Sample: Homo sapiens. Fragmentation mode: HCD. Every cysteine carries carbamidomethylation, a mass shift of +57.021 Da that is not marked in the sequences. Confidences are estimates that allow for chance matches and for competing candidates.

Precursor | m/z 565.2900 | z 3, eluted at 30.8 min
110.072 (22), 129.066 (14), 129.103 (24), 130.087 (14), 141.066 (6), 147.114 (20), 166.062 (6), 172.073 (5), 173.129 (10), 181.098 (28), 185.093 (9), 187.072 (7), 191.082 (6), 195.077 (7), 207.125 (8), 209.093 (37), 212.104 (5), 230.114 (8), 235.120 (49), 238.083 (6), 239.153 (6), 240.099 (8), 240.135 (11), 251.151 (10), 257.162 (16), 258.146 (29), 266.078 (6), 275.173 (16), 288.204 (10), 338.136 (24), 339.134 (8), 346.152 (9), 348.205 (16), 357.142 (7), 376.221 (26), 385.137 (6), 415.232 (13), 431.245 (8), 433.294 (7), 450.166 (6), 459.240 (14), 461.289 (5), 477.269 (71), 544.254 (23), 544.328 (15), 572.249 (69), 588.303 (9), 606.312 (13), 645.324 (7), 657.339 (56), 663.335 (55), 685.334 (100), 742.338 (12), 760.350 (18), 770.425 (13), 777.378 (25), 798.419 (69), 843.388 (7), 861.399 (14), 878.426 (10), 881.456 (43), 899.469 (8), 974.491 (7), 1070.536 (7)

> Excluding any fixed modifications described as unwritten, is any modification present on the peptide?
None.

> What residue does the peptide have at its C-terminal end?
K, that is, lysine.

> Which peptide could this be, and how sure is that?
EPEPHLLTNGETTQK 90%

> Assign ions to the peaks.
immonium H (110.072), y1-H2O (129.103), y1-NH3 (130.087), y1 (147.114), internal NG (172.073), internal GE (187.072), internal PH-CO (207.125), b2-H2O (209.093), internal TQ-H2O (212.104), internal TQ (230.114), internal PH (235.120), internal HL (251.151), y2-H2O (257.162), y2-NH3 (258.146), y2 (275.173), b3-H2O (338.136), internal PHL (348.205), y3 (376.221), b8++ (459.240), internal PHLL (461.289), y4 (477.269), b5-H2O (572.249), y5-H2O (588.303), y5 (606.312), y6-H2O (645.324), y6 (663.335), b6-H2O (685.334), y7-NH3 (760.350), y7 (777.378), b7-H2O (798.419), y8-NH3 (861.399), y8 (878.426), b8-H2O (899.469), y9-NH3 (974.491), b10-H2O (1070.536)

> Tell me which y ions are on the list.
y1, y2, y3, y4, y5, y6, y7 and y8.

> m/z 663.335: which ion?
m/z 663.335 is identified as y6, representing the last 6 residues (GETTQK), charge 1+.

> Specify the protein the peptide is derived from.
Drebrin (DBN1, Q16643), residues 574 to 588.

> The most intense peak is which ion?
For m/z 685.334, the assignment is b6-H2O: the first 6 residues (EPEPHL), charge 1+ after loss of water.